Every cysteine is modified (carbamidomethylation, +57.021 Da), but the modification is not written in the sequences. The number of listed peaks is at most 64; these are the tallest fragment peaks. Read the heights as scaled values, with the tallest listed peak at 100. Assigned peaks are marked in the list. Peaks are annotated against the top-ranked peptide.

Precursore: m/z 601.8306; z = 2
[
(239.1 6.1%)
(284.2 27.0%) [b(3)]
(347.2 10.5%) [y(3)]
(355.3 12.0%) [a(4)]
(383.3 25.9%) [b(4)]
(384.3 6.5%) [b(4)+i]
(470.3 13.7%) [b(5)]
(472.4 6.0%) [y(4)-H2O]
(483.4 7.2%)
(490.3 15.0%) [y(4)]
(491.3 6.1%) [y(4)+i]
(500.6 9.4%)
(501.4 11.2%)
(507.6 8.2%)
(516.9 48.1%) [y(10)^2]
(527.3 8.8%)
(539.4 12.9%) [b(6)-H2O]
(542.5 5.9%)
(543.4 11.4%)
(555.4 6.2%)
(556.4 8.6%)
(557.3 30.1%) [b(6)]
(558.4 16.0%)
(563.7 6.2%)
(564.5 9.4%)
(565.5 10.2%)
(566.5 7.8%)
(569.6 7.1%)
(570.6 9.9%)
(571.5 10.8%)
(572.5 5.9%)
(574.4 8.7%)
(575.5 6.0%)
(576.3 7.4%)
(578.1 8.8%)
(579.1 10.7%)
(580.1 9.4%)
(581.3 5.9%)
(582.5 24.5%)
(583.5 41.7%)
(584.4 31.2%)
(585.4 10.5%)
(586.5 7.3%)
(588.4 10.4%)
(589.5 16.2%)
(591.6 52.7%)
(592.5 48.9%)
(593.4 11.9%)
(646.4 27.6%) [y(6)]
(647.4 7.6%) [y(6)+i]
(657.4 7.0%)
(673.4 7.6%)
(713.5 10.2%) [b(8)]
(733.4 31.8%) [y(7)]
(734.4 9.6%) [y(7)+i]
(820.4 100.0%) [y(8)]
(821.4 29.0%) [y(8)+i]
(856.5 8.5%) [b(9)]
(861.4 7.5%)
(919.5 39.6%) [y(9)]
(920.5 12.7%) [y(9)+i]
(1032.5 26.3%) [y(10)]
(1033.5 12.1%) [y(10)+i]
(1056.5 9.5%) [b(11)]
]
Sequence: AVLVSSGVE[Methyl]AEK
How sure: 85%
Lower-ranked matches: something unlisted 15%
Molecular formula: C52H91N13O19 | Calculated monoisotopic mass: 1201.6554 Da | Mass error: -7.3 ppm | Bond coverage: 8 of 11 | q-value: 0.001

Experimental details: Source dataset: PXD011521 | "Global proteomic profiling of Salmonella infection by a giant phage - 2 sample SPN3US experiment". Proteolysis: trypsin. The mass spectrometer used for acquisition was LTQ Orbitrap Velos. Fragment m/z values are accurate only to about 0.5.